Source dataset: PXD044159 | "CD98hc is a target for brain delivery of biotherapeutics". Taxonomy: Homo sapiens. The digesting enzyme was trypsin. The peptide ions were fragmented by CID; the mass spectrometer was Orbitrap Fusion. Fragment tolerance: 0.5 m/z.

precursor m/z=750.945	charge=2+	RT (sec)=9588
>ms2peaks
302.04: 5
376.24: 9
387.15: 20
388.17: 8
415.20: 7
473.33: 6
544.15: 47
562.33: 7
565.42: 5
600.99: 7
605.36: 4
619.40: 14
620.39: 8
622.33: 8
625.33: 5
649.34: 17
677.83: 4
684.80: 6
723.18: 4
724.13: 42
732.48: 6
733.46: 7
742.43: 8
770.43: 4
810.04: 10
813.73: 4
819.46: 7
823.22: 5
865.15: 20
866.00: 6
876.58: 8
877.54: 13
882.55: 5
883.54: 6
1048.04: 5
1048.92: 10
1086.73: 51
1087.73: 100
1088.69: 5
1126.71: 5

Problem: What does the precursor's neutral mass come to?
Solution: The calculation (m/z − 1.00728) × 2 returns 1499.875 Da.

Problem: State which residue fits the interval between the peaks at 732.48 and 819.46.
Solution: It works out to 86.98, which fits serine (S) (residue mass 87.03).

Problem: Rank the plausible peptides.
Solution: FGPIPLGSLGWK(tmt)
ID confidence: 0.99
Lower-ranked matches: none

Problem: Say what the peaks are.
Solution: {"302.04": "b3", "376.24": "y1", "387.15": "a4", "415.20": "b4", "544.15": "y8 2+", "562.33": "y2", "619.40": "y3", "625.33": "b6", "649.34": "y10 2+", "732.48": "y4", "819.46": "y5", "876.58": "y6", "882.55": "b9", "1086.73": "y8"}

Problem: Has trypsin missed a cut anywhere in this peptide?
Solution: No site was missed.